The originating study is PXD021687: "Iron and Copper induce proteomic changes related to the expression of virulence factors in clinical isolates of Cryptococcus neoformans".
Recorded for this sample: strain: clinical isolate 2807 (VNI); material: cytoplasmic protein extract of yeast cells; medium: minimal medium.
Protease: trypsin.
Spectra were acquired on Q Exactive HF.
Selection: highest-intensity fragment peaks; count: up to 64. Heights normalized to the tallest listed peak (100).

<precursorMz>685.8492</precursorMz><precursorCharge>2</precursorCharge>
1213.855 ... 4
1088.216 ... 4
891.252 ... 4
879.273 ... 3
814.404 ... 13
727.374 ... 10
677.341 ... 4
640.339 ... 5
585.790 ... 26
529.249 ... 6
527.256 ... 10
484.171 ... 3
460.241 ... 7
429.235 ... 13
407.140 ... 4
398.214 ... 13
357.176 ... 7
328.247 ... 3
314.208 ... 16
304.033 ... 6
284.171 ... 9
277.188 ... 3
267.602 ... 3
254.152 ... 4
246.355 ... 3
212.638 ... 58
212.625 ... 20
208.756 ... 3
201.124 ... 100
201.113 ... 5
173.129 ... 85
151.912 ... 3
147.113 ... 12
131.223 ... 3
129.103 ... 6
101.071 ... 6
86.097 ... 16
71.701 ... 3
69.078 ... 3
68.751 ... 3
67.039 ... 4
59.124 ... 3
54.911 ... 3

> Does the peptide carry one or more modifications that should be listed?
The answer is no.

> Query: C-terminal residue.
Lysine, i.e. K.

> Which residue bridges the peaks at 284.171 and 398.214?
Gap 114.043: asparagine (N), residue mass 114.043.

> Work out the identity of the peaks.
147.11 = y1 +K; 284.17 = y2 +H; 398.21 = y3 +N; 527.26 = y4 +E; 640.34 = y5 +L; 727.37 = y6 +S; 814.40 = y7 +S; 529.25 = y9^2 +DQ; 585.79 = y10^2 +L; 201.12 = b2 +TV; 314.21 = b3 +L; 429.24 = b4 +D; 129.10 = y1-18; 173.13 = a2; 677.34 = parent-17^2; 357.18 = internal LDQ; 86.10 = immonium L/I; 101.07 = immonium Q

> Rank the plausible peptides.
TVLDQSSLENHK, almost certain

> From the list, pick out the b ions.
b2, b3 and b4.

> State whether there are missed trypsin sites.
It has none.

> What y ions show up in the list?
y1, y2, y3, y4, y5, y6, y7, y9 and y10.

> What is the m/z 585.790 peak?
m/z: 585.790 | Ion: y10^2 | Description: the last 10 residues (LDQSSLENHK), charge 2+